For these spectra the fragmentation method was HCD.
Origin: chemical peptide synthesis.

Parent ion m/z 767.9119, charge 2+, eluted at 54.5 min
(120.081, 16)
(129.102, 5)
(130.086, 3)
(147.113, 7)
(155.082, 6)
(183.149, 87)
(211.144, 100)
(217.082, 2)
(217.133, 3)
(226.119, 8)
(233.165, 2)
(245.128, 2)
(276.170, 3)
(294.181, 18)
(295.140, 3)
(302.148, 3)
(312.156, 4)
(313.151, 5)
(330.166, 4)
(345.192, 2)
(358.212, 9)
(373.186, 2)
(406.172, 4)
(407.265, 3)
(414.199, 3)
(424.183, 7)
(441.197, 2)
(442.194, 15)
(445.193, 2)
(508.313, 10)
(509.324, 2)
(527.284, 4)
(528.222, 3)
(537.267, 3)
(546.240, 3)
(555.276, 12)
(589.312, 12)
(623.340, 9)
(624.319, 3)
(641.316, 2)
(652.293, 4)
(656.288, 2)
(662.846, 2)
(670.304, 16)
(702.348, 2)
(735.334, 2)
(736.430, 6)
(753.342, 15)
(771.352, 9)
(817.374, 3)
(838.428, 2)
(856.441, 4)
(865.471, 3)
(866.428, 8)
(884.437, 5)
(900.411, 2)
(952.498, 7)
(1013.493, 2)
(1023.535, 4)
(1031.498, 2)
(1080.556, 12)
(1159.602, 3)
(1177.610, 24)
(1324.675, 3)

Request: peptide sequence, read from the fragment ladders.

The precursor m/z of 767.9119 at charge 2+ translates to a neutral mass of 1533.809 Da.

y ladder (C-terminus first), start = water + proton (19.018):
y1 147.113: +128.095 = K
y2 294.181: +147.068 = F
y3 407.265: +113.084 = L/I
y4 508.313: +101.048 = T
y5 623.340: +115.027 = D
y6 736.430: +113.090 = L/I
y7 865.471: +129.041 = E
y8 952.498: +87.027 = S
y9 1023.535: +71.037 = A
y10 1080.556: +57.021 = G
y11 1177.610: +97.054 = P
y12 1324.675: +147.065 = F
MH+ - last y ion: 210.14 = a gap that may be L/I + P (this step gives no order)

The b ions, taken from the N-terminus, build up from a proton (1.007):
b2 211.144: +210.137 = a gap that may be L/I + P (this step gives no order)
b3 358.212: +147.068 = F

These singly charged ions give only part of the sequence: (210.137 Da)FPGASELDTLFK. I and L are not distinguished.

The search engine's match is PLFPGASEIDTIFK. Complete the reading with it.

- PL: calculated 210.137, observed 210.137
The peptide's calculated mass is 1533.808 Da.

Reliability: firm
Annotation: 120.081 immonium F; 129.102 y1-18; 130.086 y1-17; 147.113 y1; 155.082 int(PG); 183.149 a2; 211.144 b2; 217.082 int(SE); 217.133 int(FP-28); 226.119 int(PGA); 245.128 int(FP); 276.170 y2-18; 294.181 y2; 302.148 int(FPG); 312.156 int(SEI-18); 313.151 int(PGAS); 330.166 int(SEI); 358.212 b3; 373.186 int(FPGA); 407.265 y3; 442.194 int(PGASE); 445.193 int(SEID); 508.313 y4; 555.276 int(PGASEI); 589.312 y11^2; 623.340 y5; 662.846 y12^2; 736.430 y6; 865.471 y7; 952.498 y8; 1023.535 y9; 1080.556 y10; 1159.602 y11-18; 1177.610 y11; 1324.675 y12